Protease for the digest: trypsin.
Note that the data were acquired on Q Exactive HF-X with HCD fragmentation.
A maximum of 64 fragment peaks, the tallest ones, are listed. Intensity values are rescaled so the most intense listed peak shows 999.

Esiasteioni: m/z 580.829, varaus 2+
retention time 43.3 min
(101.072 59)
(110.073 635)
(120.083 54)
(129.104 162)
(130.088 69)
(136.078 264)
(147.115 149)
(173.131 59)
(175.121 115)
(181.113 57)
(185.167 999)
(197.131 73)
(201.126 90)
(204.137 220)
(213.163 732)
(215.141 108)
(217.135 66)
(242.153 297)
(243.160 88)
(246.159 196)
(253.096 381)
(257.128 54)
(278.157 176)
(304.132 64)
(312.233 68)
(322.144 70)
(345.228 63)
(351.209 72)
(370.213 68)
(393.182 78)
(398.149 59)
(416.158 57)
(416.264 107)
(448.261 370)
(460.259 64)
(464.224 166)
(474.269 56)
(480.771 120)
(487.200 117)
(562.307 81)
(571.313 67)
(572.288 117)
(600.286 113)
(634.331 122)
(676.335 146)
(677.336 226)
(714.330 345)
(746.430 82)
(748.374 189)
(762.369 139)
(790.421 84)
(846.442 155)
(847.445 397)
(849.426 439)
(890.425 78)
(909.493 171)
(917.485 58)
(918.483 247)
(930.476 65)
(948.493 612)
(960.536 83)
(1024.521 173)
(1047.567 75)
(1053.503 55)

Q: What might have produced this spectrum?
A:
1. IVVTNGIADMK [confident]

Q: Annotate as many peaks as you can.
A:
- y1-H2O, 129.104
- y1-NH3, 130.088
- y1, 147.115
- a2, 185.167
- b2, 213.163
- GIA internal, 242.153
- y2, 278.157
- b3, 312.233
- y3, 393.182
- y4, 464.224
- y6, 634.331
- y7, 748.374
- y8, 849.426
- y9-H2O, 930.476
- y9, 948.493
- y10, 1047.567
Probably mixed in: HDYALNPFGK/2 at m/z 581.30, with y2 204.137, b2 253.096, y3 351.209, y4 448.261, b4 487.200, y5 562.307, b5 600.286, b6 714.330, y7 746.430, y8 909.493, y9 1024.521